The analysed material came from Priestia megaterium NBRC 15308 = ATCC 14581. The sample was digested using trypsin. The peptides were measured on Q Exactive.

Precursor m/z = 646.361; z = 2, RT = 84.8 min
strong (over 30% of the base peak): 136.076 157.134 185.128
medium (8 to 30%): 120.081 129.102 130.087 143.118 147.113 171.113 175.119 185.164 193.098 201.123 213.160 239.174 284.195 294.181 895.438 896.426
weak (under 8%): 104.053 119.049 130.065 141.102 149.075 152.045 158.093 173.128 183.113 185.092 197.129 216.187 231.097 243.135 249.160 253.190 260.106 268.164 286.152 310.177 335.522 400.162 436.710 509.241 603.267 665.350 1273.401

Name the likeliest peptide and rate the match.
LAVLTEEELFK
Match probability: 99%
Not ruled out: none close

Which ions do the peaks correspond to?
120.081 = F immonium, 129.102 = y1-H2O, 130.087 = y1-NH3, 143.118 = internal-AV-CO, 147.113 = y1, 157.134 = a2, 171.113 = internal-AV, 185.128 = b2, 185.164 = internal-VL-CO, 213.160 = internal-VL, 231.097 = internal-TE, 243.135 = internal-EL, 284.195 = b3, 294.181 = y2, 665.350 = y5, 895.438 = y7

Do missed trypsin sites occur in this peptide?
Missed cleavages: none.

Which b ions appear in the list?
b2 and b3.